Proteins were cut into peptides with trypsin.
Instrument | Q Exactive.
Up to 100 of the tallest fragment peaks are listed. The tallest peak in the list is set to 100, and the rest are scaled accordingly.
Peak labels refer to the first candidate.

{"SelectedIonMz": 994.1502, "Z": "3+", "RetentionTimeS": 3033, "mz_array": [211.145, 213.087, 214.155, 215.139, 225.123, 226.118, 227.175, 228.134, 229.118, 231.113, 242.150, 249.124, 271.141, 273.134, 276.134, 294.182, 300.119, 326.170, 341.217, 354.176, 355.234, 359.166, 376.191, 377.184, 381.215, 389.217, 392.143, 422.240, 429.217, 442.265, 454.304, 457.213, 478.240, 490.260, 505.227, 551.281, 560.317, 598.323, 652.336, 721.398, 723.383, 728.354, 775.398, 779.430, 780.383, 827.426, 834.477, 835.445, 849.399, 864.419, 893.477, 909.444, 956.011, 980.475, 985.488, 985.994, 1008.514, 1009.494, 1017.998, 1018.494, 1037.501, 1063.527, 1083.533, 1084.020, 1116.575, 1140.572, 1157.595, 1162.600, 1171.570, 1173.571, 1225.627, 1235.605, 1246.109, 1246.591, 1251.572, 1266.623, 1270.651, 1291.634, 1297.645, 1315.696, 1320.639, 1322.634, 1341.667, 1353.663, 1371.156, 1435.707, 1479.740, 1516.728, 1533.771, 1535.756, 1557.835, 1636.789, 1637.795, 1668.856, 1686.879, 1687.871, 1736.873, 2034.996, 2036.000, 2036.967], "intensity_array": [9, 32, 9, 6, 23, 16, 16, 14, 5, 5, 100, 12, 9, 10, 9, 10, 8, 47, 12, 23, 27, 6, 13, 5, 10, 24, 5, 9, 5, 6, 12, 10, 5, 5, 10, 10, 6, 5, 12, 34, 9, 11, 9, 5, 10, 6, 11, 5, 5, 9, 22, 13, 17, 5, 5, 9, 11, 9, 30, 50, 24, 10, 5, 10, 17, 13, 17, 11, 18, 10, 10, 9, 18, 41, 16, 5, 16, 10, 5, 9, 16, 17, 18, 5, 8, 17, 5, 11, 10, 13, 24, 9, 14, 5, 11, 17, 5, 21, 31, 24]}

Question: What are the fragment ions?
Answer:
294.182 y2 +FK
422.240 y3 +Q
551.281 y4 +E
652.336 y5 +T
780.383 y6 +Q
893.477 y7 +L
1008.514 y8 +D
1171.570 y9 +Y
1270.651 y10 +V
1341.667 y11 +A
1535.756 y13 +GH
1636.789 y14 +T
2034.996 y18
1017.998 y18++
1083.533 y19++ +M
1246.109 y22++ +PDL
242.150 b2 +IQ
389.217 b3 +F
490.260 b4 +T
1009.494 y18-NH3++
225.123 b2-NH3
214.155 a2
300.119 int(PSD)
326.170 int(PDL)
377.184 int(QFT)
429.217 int(LMPS)
457.213 int(PDLM)
1018.494 y18++ isotope
1637.795 y14 isotope
2036.000 y18 isotope

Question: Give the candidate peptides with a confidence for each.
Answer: {"IQFTPDLMPSDVTGHAVYDLQTEQFK": 0.99}

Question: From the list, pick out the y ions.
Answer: y2, y3, y4, y5, y6, y7, y8, y9, y10, y11, y13, y14, y18, y19 and y22.